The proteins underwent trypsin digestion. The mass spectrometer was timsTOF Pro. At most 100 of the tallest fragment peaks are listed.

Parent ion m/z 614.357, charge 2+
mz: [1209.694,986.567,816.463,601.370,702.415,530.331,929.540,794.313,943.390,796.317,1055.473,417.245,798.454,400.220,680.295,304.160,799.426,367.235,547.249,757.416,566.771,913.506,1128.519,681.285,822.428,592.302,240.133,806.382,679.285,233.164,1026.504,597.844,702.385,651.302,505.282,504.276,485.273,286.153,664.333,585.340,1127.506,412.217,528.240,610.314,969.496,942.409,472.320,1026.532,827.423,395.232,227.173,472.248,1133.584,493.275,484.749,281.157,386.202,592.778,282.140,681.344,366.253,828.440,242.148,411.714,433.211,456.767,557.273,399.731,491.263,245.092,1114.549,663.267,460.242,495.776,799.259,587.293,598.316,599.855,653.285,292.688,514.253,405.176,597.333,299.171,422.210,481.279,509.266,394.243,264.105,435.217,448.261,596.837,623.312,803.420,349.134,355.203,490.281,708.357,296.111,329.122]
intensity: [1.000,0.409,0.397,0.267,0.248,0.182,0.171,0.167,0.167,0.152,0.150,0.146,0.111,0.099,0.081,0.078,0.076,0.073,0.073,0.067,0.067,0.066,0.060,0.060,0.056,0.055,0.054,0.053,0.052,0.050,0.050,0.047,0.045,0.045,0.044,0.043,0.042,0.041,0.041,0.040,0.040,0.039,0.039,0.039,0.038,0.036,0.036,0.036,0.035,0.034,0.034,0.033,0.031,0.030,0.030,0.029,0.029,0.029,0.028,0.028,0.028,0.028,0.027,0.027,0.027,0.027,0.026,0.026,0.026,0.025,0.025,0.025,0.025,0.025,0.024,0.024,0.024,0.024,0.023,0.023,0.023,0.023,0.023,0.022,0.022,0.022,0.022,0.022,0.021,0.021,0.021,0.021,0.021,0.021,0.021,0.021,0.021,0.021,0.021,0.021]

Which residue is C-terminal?
R, arginine.

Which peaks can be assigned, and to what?
mz,ion
304.16,y2
417.25,y3
530.33,y4
601.37,y5
702.42,y6
816.46,y7
929.54,y8
986.57,y9
242.15,b2
299.17,b3
286.15,y2-H2O
400.22,y3-NH3
798.45,y7-H2O
799.43,y7-NH3
399.73,y7-H2O++
456.77,y8-NH3++
485.27,y9-NH3++
281.16,b3-H2O
282.14,b3-NH3
394.24,b4-H2O
395.23,b4-NH3
509.27,b5-NH3
610.31,b6-NH3
681.34,b7-NH3
386.20,int. GLNT

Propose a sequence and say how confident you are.
  QLGLNTAIIER: 99%

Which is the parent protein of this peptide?
Dihydrolipoyl dehydrogenase (CCNA_01805, A0A0H3C955), residues 25 to 35.

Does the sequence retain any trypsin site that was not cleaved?
The peptide contains none.

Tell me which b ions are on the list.
b2 and b3.

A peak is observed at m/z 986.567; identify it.
m/z 986.567: y9, the last 9 residues (GLNTAIIER), charge 1+.